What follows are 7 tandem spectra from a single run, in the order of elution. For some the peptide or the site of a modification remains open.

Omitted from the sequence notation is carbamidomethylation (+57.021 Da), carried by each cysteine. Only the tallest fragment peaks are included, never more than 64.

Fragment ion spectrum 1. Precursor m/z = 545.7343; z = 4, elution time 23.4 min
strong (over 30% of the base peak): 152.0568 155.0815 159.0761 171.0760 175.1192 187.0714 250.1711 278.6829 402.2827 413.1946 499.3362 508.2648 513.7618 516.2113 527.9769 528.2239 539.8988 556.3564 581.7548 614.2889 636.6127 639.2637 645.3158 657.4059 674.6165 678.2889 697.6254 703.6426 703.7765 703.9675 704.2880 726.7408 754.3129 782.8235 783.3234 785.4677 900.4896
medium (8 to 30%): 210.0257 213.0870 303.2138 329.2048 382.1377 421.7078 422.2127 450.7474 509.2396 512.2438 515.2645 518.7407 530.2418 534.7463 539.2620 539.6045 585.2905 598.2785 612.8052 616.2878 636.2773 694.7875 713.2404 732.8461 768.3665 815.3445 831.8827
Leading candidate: ASDDEHDEHDEN[Deamidated]GATGPVKR [0.99]
Modified residues: deamidation on N12
Taxon: Homo sapiens
Annotation: y1+ at 175.12, y2+ at 303.21, y3+ at 402.28, y4+ at 499.34, y4++ at 250.17, y5+ at 556.36, y5++ at 278.68, y6+ at 657.41, y6++ at 329.20, y8+ at 785.47, y9+ at 900.49, y9++ at 450.75, y10++ at 515.26, y14+++ at 509.24, y15++ at 831.88, y17+++ at 636.28, y18+++ at 674.62, y19+++ at 703.64, y19++++ at 527.98, b2+ at 159.08, b13++ at 726.74, DEH internal at 382.14, y19++++ isotope at 528.22, y17+++ isotope at 636.61

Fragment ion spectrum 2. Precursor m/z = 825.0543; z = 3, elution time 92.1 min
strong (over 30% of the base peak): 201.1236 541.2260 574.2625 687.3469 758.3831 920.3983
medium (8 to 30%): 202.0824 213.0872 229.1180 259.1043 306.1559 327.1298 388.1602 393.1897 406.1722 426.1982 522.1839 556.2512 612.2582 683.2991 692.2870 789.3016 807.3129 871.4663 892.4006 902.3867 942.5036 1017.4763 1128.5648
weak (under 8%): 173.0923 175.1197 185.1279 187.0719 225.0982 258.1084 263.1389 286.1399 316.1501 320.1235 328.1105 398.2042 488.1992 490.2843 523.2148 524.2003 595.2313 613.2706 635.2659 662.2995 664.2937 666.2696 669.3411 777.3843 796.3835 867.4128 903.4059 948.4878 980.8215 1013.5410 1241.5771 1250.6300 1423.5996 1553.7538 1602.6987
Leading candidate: N[Deamidated]ISDGFDGIPDNVDAALALPAHSY [0.99]
Modified residues: deamidation on N1
Taxon: Homo sapiens
Annotation: y3+ at 406.17, y5+ at 574.26, y6+ at 687.35, y7+ at 758.38, y8+ at 871.47, y9+ at 942.50, y10+ at 1013.54, y11+ at 1128.56, y15+ at 1553.75, y15++ at 777.38, b2+ at 229.12, b3+ at 316.15, b5+ at 488.20, b6+ at 635.27, b8+ at 807.31, b9+ at 920.40, b16+ at 1602.70, y3-H2O+ at 388.16, y5-H2O+ at 556.25, y6-H2O+ at 669.34, b8-H2O+ at 789.30, b9-H2O+ at 902.39, a2+ at 201.12, a9+ at 892.40, AL internal at 185.13, DA internal at 187.07, PD internal at 213.09, HS internal at 225.10, DAA internal at 258.11, DGI internal at 286.14, PAH internal at 306.16, DGF internal at 320.12, PDN internal at 327.13, PAHS internal at 393.19, PDNV internal at 426.20, PDNVD internal at 541.23, PDNVDA internal at 612.26

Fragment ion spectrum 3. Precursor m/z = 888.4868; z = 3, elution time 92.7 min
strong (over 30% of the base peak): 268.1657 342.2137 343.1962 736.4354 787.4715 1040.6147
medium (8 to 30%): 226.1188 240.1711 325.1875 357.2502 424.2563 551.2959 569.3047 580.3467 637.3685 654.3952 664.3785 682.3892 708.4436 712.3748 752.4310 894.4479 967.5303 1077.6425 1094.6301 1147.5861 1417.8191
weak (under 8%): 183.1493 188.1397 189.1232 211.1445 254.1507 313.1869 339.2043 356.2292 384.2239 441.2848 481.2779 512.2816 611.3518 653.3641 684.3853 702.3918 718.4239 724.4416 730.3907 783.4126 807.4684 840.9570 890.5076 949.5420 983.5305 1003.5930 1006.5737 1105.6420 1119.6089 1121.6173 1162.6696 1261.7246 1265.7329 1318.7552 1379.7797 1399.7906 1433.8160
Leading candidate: GVGGAFAGIPGVGPFGGPQPGVPLGYPIK [0.90]
Modified residues: none
Taxon: Homo sapiens
Annotation: y3+ at 357.25, y7+ at 787.47, y10+ at 1040.61, y12+ at 1265.73, y14+ at 1379.78, y17++ at 840.96, y20++ at 967.53, b9+ at 730.39, b12+ at 983.53, y13-NH3++ at 653.36, b9-H2O+ at 712.37, b14-H2O+ at 1119.61, a9+ at 702.39, PGV internal at 254.15, GIP internal at 268.17, GIPG internal at 325.19, AGIP internal at 339.20

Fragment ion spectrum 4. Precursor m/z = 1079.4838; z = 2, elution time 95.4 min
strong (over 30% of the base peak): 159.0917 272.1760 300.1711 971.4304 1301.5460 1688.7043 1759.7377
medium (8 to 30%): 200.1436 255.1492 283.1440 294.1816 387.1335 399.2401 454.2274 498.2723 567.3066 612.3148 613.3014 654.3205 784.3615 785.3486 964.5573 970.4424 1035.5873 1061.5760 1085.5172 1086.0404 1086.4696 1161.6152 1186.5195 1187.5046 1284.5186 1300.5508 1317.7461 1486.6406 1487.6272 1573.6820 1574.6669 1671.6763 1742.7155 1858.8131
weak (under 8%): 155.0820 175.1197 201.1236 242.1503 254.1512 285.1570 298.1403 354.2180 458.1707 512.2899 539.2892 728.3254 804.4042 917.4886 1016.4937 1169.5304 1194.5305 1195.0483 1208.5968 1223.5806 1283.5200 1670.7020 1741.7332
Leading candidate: WLVANSWNTDWGDN[Deamidated]GFFK [0.99]
Modified residues: deamidation on N14
Taxon: Homo sapiens
Annotation: y2+ at 294.18, y4+ at 498.27, y5+ at 613.30, y6+ at 728.33, y7+ at 785.35, y8+ at 971.43, y10+ at 1187.50, y11+ at 1301.55, y12+ at 1487.63, y13+ at 1574.67, y14+ at 1688.70, y15+ at 1759.74, y16+ at 1858.81, b2+ at 300.17, b3+ at 399.24, y11-NH3+ at 1284.52, y14-H2O+ at 1670.70, y14-NH3+ at 1671.68, y15-H2O+ at 1741.73, y15-NH3+ at 1742.72, b6-NH3+ at 654.32, b10-H2O+ at 1169.53, a2+ at 272.18, VAN internal at 285.16, imm W at 159.09

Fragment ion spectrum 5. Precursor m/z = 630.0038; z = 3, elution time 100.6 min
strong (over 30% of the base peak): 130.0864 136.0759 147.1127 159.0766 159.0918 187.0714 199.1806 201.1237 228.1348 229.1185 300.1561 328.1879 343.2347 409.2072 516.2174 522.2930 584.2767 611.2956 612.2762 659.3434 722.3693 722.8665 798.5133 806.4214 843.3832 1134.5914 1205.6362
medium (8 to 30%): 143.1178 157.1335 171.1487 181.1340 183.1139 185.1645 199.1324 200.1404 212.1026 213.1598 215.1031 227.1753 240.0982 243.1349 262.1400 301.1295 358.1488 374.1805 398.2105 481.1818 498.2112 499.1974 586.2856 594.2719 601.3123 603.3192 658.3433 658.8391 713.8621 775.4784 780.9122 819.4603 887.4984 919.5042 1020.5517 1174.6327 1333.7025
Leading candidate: LDVVQQANTIFHLFDK [0.99]
Modified residues: none
Taxon: Homo sapiens
Annotation: y1+ at 147.11, y2+ at 262.14, y3+ at 409.21, y4+ at 522.29, y6+ at 806.42, y7+ at 919.50, y8+ at 1020.55, y9+ at 1134.59, y10+ at 1205.64, y10++ at 603.32, y11+ at 1333.70, y13++ at 780.91, b2+ at 229.12, b3+ at 328.19, y1-NH3+ at 130.09, y11-H2O++ at 658.34, y11-NH3++ at 658.84, y12-H2O++ at 722.37, y12-NH3++ at 722.87, a2+ at 201.12, VQ-CO internal at 200.14, DV internal at 215.10, VQ internal at 228.13

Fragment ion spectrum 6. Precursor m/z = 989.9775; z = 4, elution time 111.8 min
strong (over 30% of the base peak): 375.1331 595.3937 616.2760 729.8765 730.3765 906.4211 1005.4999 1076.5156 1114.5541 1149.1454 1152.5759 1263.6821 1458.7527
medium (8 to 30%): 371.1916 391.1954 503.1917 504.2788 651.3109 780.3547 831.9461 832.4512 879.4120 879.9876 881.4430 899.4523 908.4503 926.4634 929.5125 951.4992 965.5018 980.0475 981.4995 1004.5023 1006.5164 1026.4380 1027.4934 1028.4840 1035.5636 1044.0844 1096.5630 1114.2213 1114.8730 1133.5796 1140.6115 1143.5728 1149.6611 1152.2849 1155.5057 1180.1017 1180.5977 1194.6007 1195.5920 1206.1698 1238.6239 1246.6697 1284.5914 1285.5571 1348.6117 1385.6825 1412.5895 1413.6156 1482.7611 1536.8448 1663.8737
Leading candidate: NEMQLLSEIEEHLNCTISQVEPDIKVPVDEFDGK at M+1 [0.75]; else NEMQLLSEIEEHLNCTISQ[Deamidated]VEPDIKVPVDEFDGK [0.10]; else NEMQLLSEIEEHLN[Deamidated]CTISQVEPDIKVPVDEFDGK [0.05]
Taxon: Homo sapiens
Annotation for the first candidate: y8+ at 906.42, y9+ at 1005.50, y10+ at 1133.58, y11+ at 1246.67, y13+ at 1458.75, y13++ at 729.88, y21++ at 1195.59, y26+++ at 1004.50, y28+++ at 1076.52, y29+++ at 1114.22, y31+++ at 1194.60, b3+ at 375.13, b4+ at 503.19, b5+ at 616.28, y16-NH3++ at 899.45, y13++ isotope at 730.38, y29+++ isotope at 1114.55

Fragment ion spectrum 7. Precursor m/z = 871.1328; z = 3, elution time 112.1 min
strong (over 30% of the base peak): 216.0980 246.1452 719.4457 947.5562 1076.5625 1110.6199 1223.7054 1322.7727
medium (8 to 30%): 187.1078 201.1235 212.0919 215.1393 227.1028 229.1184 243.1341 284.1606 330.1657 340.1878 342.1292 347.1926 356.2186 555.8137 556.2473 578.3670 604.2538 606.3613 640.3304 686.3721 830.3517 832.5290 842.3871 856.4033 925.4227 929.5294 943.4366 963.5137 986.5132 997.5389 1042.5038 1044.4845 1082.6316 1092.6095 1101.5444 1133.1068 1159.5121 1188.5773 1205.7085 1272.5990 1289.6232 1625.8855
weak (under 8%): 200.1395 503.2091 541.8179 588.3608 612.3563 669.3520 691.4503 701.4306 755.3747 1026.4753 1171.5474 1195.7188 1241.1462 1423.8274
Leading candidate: ELLLHLIDYLVTSDGKDPEITNL [0.99]
Modified residues: none
Taxon: Homo sapiens
Annotation: y2+ at 246.15, y3+ at 347.19, y6+ at 686.37, y9+ at 986.51, y10+ at 1101.54, y11+ at 1188.58, y12+ at 1289.62, b2+ at 243.13, b3+ at 356.22, b5+ at 606.36, b6+ at 719.45, b7+ at 832.53, b8+ at 947.56, b9+ at 1110.62, b9++ at 555.81, b10+ at 1223.71, b10++ at 612.36, b11+ at 1322.77, b12+ at 1423.83, b14+ at 1625.89, b17++ at 963.51, b19++ at 1076.56, b20++ at 1133.11, y2-NH3+ at 229.12, y3-NH3+ at 330.17, y6-NH3+ at 669.35, y11-NH3+ at 1171.55, y12-NH3+ at 1272.60, b6-H2O+ at 701.43, b9-H2O+ at 1092.61, a2+ at 215.14, a5+ at 578.37, a6+ at 691.45, a9+ at 1082.63, VT internal at 201.12, TN internal at 216.10, PE internal at 227.10, PEI internal at 340.19, DPE internal at 342.13

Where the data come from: Source organism: Homo sapiens. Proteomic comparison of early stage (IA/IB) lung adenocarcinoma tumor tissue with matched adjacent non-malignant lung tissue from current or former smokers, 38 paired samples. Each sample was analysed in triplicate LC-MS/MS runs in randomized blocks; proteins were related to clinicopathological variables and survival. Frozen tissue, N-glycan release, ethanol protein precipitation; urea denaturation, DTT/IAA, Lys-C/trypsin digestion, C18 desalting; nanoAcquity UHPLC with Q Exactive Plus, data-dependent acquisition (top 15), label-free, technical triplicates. Spectra were acquired by HCD fragmentation.